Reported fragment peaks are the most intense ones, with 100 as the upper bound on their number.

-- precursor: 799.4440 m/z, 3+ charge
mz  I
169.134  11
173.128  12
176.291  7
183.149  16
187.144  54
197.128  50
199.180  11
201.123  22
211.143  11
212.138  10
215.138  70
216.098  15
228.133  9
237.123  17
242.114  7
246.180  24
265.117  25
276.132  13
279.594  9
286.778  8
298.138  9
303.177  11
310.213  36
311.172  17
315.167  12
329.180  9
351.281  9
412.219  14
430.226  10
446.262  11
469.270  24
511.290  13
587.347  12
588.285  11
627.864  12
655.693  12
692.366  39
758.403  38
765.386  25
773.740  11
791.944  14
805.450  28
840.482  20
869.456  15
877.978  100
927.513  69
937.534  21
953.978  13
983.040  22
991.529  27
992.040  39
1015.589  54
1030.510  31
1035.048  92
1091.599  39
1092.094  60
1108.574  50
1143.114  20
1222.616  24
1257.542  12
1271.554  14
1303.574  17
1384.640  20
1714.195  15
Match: ITLSQVGDVLRALGTNPTNAEVK 90%
Calculated monoisotopic mass: 2395.3071 Da | Intensity explained: 55% | Bonds covered: 10 of 22 | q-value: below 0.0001 | Protein: Myosin light chain 1/3, skeletal muscle isoform (Myl1, P05977) | Protein's organism: Mus musculus | Observed mass: 2395.310 Da
Peaks accounted for: 173.128 is int. LS-CO, 187.144 is a2, 197.128 is b2-H2O, 201.123 is int. LS, 215.138 is b2, 216.098 is int. SQ, 228.133 is int. QV, 246.180 is y2, 310.213 is b3-H2O, 311.172 is int. LSQ-H2O, 315.167 is int. SQV, 329.180 is int. LSQ, 430.226 is int. TLSQ, 446.262 is y4, 758.403 is y7, 791.944 is y15²⁺, 869.456 is y17-NH3²⁺, 877.978 is y17²⁺, 927.513 is y18²⁺, 983.040 is y19-NH3²⁺, 991.529 is y19²⁺, 1030.510 is y10, 1035.048 is y20²⁺, 1091.599 is y21²⁺, 1092.094 is y21²⁺ M+1
Probably mixed in: IANDNSLNHEYLPILGLAEFR, 3+, precursor 800.42. Ions: 692.366 is y6, 805.450 is y7, 1015.589 is y9, 1271.554 is b11, 1384.640 is b12

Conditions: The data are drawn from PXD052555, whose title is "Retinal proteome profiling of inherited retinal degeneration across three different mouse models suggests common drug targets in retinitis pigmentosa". Sample origin: Mus musculus. Conditions of this sample: material: retina; genotype: Pde6b rd10 homozygous; health: retinitis pigmentosa model; time: postnatal day 38; setting: dark rearing to postnatal day 28, then cyclic light rearing for 9 days; sex: female. Digestion was done with trypsin. The fragmentation method was HCD, and the measurements were made on Q Exactive.